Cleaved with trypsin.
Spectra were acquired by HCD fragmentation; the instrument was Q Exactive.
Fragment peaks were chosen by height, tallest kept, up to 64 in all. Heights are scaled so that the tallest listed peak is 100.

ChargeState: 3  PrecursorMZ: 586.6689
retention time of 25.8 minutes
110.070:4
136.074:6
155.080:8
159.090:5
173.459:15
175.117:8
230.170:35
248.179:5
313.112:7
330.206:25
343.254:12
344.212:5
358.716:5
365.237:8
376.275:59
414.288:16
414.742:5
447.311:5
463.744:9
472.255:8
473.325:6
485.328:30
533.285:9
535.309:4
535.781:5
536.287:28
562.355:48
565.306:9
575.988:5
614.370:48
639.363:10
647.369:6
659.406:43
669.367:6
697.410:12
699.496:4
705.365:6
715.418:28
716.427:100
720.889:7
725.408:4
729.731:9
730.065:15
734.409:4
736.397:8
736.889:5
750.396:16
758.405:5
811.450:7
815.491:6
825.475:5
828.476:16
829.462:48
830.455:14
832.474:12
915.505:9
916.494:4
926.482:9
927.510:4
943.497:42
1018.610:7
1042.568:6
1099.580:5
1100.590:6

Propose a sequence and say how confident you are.
[TMT6plex]-LAAETNNVGPWK[TMT6plex], confident

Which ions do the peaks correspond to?
155.080,GP internal
159.090,imm W
230.170,tag ion
330.206,y3(2+)
343.254,b1
358.716,y4(2+)
376.275,y1
414.288,b2
485.328,b3
562.355,y2
614.370,b4
659.406,y3
697.410,b5-H2O
715.418,b5
716.427,y4
811.450,b6-H2O
815.491,y5
829.462,b6
915.505,a7
926.482,b7-NH3
943.497,b7
1042.568,b8
1099.580,b9
1100.590,b9+i

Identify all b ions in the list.
b1, b2, b3, b4, b5, b6, b7, b8 and b9.

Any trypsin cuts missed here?
It has none.